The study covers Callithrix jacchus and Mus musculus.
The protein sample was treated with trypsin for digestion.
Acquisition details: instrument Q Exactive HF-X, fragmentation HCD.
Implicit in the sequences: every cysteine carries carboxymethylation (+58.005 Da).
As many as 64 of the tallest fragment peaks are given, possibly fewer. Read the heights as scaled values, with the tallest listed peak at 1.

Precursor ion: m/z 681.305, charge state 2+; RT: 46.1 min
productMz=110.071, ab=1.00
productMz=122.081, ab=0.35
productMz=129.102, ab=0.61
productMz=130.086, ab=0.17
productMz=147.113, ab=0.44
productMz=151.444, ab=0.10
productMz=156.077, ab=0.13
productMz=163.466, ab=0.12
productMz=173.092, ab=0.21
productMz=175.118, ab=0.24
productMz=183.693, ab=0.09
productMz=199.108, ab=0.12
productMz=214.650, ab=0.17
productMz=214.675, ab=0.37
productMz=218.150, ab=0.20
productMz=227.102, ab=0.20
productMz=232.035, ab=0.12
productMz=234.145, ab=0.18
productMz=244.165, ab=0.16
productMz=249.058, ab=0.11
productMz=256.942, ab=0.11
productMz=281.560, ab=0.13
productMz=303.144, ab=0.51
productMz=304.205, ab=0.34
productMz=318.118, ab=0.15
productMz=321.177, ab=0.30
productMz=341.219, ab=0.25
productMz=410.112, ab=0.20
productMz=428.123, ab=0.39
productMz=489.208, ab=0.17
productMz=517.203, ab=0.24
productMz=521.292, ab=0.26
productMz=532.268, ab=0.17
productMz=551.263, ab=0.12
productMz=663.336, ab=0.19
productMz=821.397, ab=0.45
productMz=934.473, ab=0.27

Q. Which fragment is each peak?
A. y1 +K at 147.113, y2 +S at 234.145, y3 +S at 321.177, y5 +TV at 521.292, y8 +NAD at 821.397, y9 +L at 934.473, b3 +ECH at 428.123, y1-H2O at 129.102, y1-NH3 at 130.086, b3-H2O at 410.112, H immonium at 110.071

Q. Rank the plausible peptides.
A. ECHLNADTVSSK (firm, 99%)

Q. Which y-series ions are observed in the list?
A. y1, y2, y3, y5, y8 and y9.

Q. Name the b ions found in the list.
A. b3.

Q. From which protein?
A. AP-2 complex subunit beta (Ap2b1, Q9DBG3, Mus musculus), residues 856 to 867; the same sequence is also encoded elsewhere (other genes: 3).

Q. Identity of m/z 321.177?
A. Peak m/z 321.177 -> y3: the last 3 residues (SSK), charge 1+.